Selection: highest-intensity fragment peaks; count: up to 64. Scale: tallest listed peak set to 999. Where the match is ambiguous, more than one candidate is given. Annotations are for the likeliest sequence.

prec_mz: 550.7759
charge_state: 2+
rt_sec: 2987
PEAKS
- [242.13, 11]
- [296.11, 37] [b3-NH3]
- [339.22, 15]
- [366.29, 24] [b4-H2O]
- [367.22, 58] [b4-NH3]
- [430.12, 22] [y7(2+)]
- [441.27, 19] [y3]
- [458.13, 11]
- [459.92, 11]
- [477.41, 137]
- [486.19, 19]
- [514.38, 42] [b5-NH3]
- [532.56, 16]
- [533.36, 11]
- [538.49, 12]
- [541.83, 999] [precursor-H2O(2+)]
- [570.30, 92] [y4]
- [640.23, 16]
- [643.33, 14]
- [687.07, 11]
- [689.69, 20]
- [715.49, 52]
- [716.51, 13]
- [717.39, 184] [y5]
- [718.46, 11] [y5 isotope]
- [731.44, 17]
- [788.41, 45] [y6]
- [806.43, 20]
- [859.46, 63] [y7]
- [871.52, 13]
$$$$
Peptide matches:
#1 QLAAFEYMK, 99%
PTMs: none | Formula: C51H77N11O14S | Error: +0.0 ppm | Intensity explained: 79% | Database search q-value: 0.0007 | From protein: Multiple sugar transport system substrate-binding protein (SAMN02745229_01938, A0A1M5Z3V3) | Protein positions: 341-349 | Neutral mass: 1099.537 Da | Order not shown by the fragments: Q1-L2, Y7-K9

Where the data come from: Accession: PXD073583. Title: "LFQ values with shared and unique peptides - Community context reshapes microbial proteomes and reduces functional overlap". The peptides result from digestion with trypsin. Fragmentation = CID. Fragment masses are of low resolution, good to about 0.5 m/z.